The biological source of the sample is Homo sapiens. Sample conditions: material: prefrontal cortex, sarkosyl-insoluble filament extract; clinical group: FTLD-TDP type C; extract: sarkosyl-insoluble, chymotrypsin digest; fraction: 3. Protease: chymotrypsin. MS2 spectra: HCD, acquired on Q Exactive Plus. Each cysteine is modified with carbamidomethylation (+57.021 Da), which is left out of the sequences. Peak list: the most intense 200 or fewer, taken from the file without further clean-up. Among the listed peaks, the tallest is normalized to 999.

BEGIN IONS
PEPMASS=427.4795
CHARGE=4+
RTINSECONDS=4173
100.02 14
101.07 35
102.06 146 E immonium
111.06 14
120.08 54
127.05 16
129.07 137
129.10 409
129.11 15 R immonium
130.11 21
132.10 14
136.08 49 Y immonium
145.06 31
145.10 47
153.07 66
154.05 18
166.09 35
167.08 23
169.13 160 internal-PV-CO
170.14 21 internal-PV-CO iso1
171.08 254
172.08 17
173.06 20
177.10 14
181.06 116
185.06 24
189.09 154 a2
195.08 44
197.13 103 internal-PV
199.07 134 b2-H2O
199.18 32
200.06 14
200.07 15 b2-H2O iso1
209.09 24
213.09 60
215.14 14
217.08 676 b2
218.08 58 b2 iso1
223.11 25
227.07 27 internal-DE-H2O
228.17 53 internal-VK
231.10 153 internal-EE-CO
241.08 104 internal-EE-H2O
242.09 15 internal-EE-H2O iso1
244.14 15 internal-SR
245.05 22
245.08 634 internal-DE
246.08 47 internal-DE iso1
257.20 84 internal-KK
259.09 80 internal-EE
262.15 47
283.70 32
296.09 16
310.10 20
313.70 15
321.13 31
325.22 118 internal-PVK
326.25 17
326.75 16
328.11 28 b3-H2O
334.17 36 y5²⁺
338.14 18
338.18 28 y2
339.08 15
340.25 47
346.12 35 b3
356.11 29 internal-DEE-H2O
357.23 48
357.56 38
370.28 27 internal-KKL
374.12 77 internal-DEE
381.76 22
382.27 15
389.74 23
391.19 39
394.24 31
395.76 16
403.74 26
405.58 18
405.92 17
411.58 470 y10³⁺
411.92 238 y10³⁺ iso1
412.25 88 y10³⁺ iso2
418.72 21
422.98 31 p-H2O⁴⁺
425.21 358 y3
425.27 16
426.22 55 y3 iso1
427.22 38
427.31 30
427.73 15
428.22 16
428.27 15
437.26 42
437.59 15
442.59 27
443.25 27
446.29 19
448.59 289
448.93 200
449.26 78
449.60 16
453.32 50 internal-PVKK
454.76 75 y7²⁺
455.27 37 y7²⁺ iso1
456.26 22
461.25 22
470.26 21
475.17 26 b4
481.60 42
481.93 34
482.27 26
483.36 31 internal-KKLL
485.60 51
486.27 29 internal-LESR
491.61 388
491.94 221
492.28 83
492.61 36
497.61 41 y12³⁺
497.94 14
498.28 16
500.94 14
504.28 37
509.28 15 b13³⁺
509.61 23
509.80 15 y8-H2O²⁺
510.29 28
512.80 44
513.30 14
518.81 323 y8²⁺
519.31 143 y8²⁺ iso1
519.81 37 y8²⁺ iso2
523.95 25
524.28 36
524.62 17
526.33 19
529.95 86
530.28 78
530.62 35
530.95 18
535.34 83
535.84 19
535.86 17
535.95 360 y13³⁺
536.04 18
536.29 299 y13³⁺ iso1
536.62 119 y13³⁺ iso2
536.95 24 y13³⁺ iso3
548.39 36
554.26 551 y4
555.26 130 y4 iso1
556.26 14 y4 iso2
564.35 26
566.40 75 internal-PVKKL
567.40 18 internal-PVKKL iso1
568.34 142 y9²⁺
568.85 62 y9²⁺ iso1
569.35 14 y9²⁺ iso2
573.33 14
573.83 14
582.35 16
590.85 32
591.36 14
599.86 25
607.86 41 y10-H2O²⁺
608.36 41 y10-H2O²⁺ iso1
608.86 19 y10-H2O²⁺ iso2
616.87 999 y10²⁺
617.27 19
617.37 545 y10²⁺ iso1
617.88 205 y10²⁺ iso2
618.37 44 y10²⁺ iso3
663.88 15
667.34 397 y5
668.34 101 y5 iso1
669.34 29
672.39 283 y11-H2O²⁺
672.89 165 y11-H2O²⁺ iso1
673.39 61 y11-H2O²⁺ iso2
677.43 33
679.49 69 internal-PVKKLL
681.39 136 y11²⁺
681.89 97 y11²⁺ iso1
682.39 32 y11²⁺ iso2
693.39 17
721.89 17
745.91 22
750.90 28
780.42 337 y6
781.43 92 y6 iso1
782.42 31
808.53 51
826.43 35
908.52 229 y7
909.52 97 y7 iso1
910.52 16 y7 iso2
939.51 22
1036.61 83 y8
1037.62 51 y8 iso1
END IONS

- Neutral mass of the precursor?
  The calculation (m/z − 1.00728) × 4 returns 1705.889 Da.

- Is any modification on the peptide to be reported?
  Negative.

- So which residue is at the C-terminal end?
  Y (tyrosine).

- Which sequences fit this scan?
  TDEEPVKKLLESRY (prob. 99%)